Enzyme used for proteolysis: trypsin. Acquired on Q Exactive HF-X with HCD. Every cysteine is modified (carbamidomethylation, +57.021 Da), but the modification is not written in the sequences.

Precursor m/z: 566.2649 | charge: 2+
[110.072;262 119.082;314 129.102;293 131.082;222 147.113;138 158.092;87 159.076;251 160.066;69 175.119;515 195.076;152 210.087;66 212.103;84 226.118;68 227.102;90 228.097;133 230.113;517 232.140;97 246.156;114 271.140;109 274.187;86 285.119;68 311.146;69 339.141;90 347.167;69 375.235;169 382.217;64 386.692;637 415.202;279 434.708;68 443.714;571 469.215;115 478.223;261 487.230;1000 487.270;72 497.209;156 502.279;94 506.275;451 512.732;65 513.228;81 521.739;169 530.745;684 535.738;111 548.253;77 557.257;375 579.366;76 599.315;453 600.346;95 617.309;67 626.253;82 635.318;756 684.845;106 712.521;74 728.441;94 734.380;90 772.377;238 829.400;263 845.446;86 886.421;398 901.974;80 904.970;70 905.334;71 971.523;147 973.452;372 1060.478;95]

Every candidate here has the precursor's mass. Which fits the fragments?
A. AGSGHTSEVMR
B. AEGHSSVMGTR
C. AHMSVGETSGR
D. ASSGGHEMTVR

D = ASSGGHEMTVR. The counts of b and y ions that match are 3 for A, 4 for B, 4 for C and 18 for D.

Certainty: firm
Fragment assignments: y1 at 175.119; y2 at 274.187; y3 at 375.235; y4 at 506.275; y5 at 635.318; y6 at 772.377; y6²⁺ at 386.692; y7 at 829.400; y7²⁺ at 415.202; y8 at 886.421; y8²⁺ at 443.714; y9 at 973.452; y9²⁺ at 487.230; y10 at 1060.478; y10²⁺ at 530.745; b2 at 159.076; b6 at 497.209; b7 at 626.253; y1-NH3 at 158.092; y5-H2O at 617.309; y8-H2O²⁺ at 434.708; y9-H2O²⁺ at 478.223; y10-H2O²⁺ at 521.739; b3-H2O at 228.097; b4-H2O at 285.119; a2 at 131.082; a6 at 469.215; prec-H2O²⁺ at 557.257; internal SGGH at 339.141; imm(H) at 110.072